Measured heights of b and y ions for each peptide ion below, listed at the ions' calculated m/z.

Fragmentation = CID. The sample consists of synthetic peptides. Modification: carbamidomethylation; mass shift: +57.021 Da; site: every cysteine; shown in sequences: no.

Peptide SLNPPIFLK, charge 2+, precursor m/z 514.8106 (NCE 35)
147.113;1% = y1
201.123;22% = b2
260.197;1% = y2
260.678;1% = y4²⁺
309.205;1% = y5²⁺
315.166;14% = b3
357.731;2% = y6²⁺
407.265;4% = y3
412.219;1% = b4
414.753;100% = y7²⁺
471.295;1% = y8²⁺
509.272;1% = b5
520.349;1% = y4
617.402;4% = y5
622.356;1% = b6
714.455;90% = y6
769.424;1% = b7
828.498;85% = y7
882.508;2% = b8

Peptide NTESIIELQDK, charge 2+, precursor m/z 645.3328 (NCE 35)
216.098;29% = b2
262.140;18% = y2
345.140;14% = b3
373.208;15% = y6²⁺
390.198;18% = y3
432.173;19% = b4
473.266;4% = y8²⁺
503.282;28% = y4
537.787;21% = y9²⁺
545.257;56% = b5
588.311;32% = y10²⁺
632.325;57% = y5
658.341;15% = b6
745.409;100% = y6
787.383;20% = b7
858.493;44% = y7
900.467;20% = b8
945.525;46% = y8
1028.526;12% = b9
1074.568;37% = y9
1143.553;4% = b10
1175.615;1% = y10

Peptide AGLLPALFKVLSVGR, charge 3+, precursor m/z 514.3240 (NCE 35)
166.108;1% = y3²⁺
175.119;1% = y1
209.624;1% = y4²⁺
232.140;1% = y2
242.150;12% = b3
266.166;1% = y5²⁺
315.700;1% = y6²⁺
331.209;1% = y3
355.234;12% = b4
379.748;4% = y7²⁺
418.241;12% = y4
452.287;1% = b5
453.282;7% = y8²⁺
456.289;1% = b9²⁺
505.823;18% = b10²⁺
509.824;1% = y9²⁺
523.324;1% = b6
531.325;8% = y5
545.343;1% = y10²⁺
562.366;6% = b11²⁺
593.869;100% = y11²⁺
605.882;1% = b12²⁺
630.393;4% = y6
636.408;3% = b7
650.411;43% = y12²⁺
655.416;1% = b13²⁺
706.953;16% = y13²⁺
735.464;10% = y14²⁺
758.488;1% = y7
783.476;4% = b8
905.557;1% = y8
911.571;1% = b9
1010.640;1% = b10
1123.724;1% = b11
1186.731;1% = y11

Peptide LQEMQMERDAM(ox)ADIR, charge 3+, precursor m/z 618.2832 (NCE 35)
175.119;1% = y1
202.119;1% = y3²⁺
237.637;1% = y4²⁺
242.150;8% = b2
288.203;15% = y2
311.155;1% = y5²⁺
346.673;1% = y6²⁺
371.193;3% = b3
403.230;1% = y3
404.187;1% = y7²⁺
474.267;2% = y4
482.237;3% = y8²⁺
502.233;2% = b4
523.742;1% = b8²⁺
546.759;2% = y9²⁺
581.255;3% = b9²⁺
612.279;2% = y10²⁺
630.292;1% = b5
676.308;8% = y11²⁺
690.291;3% = b11²⁺
692.340;1% = y6
725.810;1% = b12²⁺
741.829;18% = y12²⁺
761.332;1% = b6
783.323;16% = b13²⁺
806.350;100% = y13²⁺
807.367;17% = y7
839.865;1% = b14²⁺
870.379;6% = y14²⁺
890.375;1% = b7
963.468;1% = y8
1046.476;1% = b8
1092.510;1% = y9
1161.503;1% = b9
1232.540;1% = b10

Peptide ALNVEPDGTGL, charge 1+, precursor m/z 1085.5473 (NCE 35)
347.193;1% = y4
398.240;1% = b4
462.219;1% = y5
527.282;6% = b5
559.272;100% = y6
624.335;1% = b6
688.315;12% = y7
739.362;3% = b7
787.383;4% = y8
796.384;3% = b8
897.431;22% = b9
901.426;7% = y9
954.453;7% = b10
1014.510;1% = y10

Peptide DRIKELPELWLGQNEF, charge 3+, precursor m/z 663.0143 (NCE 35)
257.161;1% = b4²⁺
272.135;1% = b2
295.129;1% = y2
378.224;5% = b6²⁺
385.219;2% = b3
409.172;5% = y3
426.751;1% = b7²⁺
491.272;3% = b8²⁺
513.314;2% = b4
537.230;1% = y4
547.814;9% = b9²⁺
594.252;12% = y5
640.854;26% = b10²⁺
697.396;43% = b11²⁺
707.336;15% = y6
725.906;8% = b12²⁺
755.441;3% = b6
789.936;44% = b13²⁺
801.912;1% = y13²⁺
846.957;22% = b14²⁺
852.494;1% = b7
858.454;1% = y14²⁺
893.415;5% = y7
911.478;100% = b15²⁺
936.504;1% = y15²⁺
981.536;1% = b8
1006.499;2% = y8
1094.620;1% = b9
1135.542;1% = y9
1232.595;1% = y10
1280.700;1% = b10
1345.679;1% = y11
1393.784;1% = b11
1474.721;1% = y12

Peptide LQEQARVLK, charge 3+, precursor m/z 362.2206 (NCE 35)
147.113;3% = y1
180.136;1% = y3²⁺
242.150;60% = b2
258.187;1% = y4²⁺
260.197;1% = y2
293.705;2% = y5²⁺
357.735;1% = y6²⁺
359.265;1% = y3
371.193;1% = b3
413.233;18% = b7²⁺
422.256;75% = y7²⁺
469.775;4% = b8²⁺
486.285;100% = y8²⁺
499.251;1% = b4
515.366;1% = y4
570.288;1% = b5
586.404;1% = y5
714.462;1% = y6
726.389;1% = b6
825.458;1% = b7
843.505;1% = y7

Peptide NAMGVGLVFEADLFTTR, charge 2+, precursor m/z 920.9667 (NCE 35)
276.167;2% = y2
317.128;1% = b3
374.149;2% = b4
377.214;8% = y3
473.218;5% = b5
524.283;18% = y4
530.239;4% = b6
550.275;3% = y9²⁺
637.367;12% = y5
643.323;20% = b7
656.351;4% = y11²⁺
734.396;2% = y13²⁺
742.392;20% = b8
752.394;15% = y6
762.906;4% = y14²⁺
823.431;17% = y7
828.427;18% = y15²⁺
863.945;5% = y16²⁺
889.460;18% = b9
952.473;22% = y8
1018.503;7% = b10
1089.540;6% = b11
1099.542;67% = y9
1198.610;100% = y10
1204.567;6% = b12
1311.694;24% = y11
1317.651;10% = b13
1368.716;36% = y12
1464.719;8% = b14
1467.784;5% = y13
1524.806;8% = y14
1565.767;3% = b15
1655.846;1% = y15
1666.815;1% = b16
1726.883;1% = y16

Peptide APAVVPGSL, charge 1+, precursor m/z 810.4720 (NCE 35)
240.134;2% = b3
276.155;1% = y3
339.203;24% = b4
373.208;54% = y4
438.271;100% = b5
472.277;18% = y5
535.324;3% = b6
571.345;2% = y6
592.345;4% = b7
642.382;1% = y7
679.377;18% = b8
739.435;1% = y8

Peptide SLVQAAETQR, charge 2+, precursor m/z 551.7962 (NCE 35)
175.119;5% = y1
201.123;24% = b2
300.192;28% = b3
303.178;13% = y2
338.175;1% = y6²⁺
402.204;18% = y7²⁺
404.225;38% = y3
428.250;20% = b4
451.738;100% = y8²⁺
499.287;44% = b5
508.280;2% = y9²⁺
533.268;52% = y4
570.325;22% = b6
604.305;79% = y5
675.342;79% = y6
699.367;24% = b7
800.415;11% = b8
803.401;75% = y7
902.469;21% = y8
928.473;9% = b9

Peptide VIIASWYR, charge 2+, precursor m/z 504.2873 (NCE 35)
175.119;1% = y1
213.160;28% = b2
306.150;1% = y4²⁺
326.244;11% = b3
338.182;4% = y2
397.281;12% = b4
398.211;13% = y6²⁺
454.753;1% = y7²⁺
484.313;5% = b5
524.262;8% = y3
611.294;25% = y4
670.392;5% = b6
682.331;31% = y5
795.415;100% = y6
833.456;1% = b7
908.499;1% = y7

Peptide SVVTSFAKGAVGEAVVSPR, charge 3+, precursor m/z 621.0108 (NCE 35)
175.119;1% = y1
187.108;2% = b2
272.172;14% = y2
279.174;1% = y5²⁺
286.176;4% = b3
314.692;1% = y6²⁺
359.204;54% = y3
379.214;1% = y7²⁺
387.224;1% = b4
407.725;5% = y8²⁺
439.243;1% = b9²⁺
457.259;5% = y9²⁺
458.272;57% = y4
474.256;5% = b5
474.761;5% = b10²⁺
521.288;4% = y11²⁺
524.295;10% = b11²⁺
552.806;8% = b12²⁺
557.341;34% = y5
585.336;10% = y12²⁺
620.854;1% = y13²⁺
621.324;1% = b6
628.378;13% = y6
652.846;55% = b14²⁺
692.361;4% = b7
694.388;12% = y14²⁺
702.380;86% = b15²⁺
737.904;8% = y15²⁺
751.914;100% = b16²⁺
757.420;8% = y7
788.428;23% = y16²⁺
795.430;51% = b17²⁺
814.442;15% = y8
820.456;5% = b8
837.962;37% = y17²⁺
877.478;1% = b9
887.497;1% = y18²⁺
913.510;2% = y9
948.515;9% = b10
984.547;1% = y10
1041.569;1% = y11
1047.583;9% = b11
1104.605;2% = b12
1233.647;1% = b13
1304.684;2% = b14
1403.753;1% = b15

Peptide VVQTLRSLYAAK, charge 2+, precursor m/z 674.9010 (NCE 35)
199.144;8% = b2
218.150;24% = y2
289.187;18% = y3
327.203;9% = b3
428.250;1% = b4
449.279;2% = b8²⁺
452.250;25% = y4
461.279;5% = y8²⁺
511.803;7% = y9²⁺
530.811;10% = b9²⁺
541.334;5% = b5
566.330;14% = b10²⁺
575.833;75% = y10²⁺
625.367;17% = y11²⁺
652.366;20% = y6
697.436;12% = b6
784.468;5% = b7
808.468;9% = y7
897.552;45% = b8
921.552;5% = y8
1022.599;28% = y9
1060.615;75% = b9
1131.652;81% = b10
1150.658;20% = y10
1202.689;100% = b11

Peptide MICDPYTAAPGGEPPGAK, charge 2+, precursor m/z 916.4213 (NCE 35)
275.171;1% = y3
372.224;3% = y4
405.162;4% = b3
405.211;4% = y9²⁺
440.730;1% = y10²⁺
469.277;25% = y5
476.248;1% = y11²⁺
520.189;11% = b4
526.772;2% = y12²⁺
598.320;2% = y6
608.304;2% = y13²⁺
617.242;4% = b5
655.341;3% = y7
656.830;5% = y14²⁺
712.362;6% = y8
714.344;4% = y15²⁺
780.305;10% = b6
794.359;11% = y16²⁺
809.415;100% = y9
880.452;57% = y10
881.353;30% = b7
951.489;17% = y11
952.390;37% = b8
1023.427;56% = b9
1052.537;12% = y12
1120.480;2% = b10
1177.502;2% = b11
1215.600;4% = y13
1234.523;3% = b12
1312.653;32% = y14
1363.566;23% = b13
1427.680;9% = y15
1460.618;1% = b14
1557.671;1% = b15
1587.711;2% = y16
1614.693;1% = b16
1685.730;3% = b17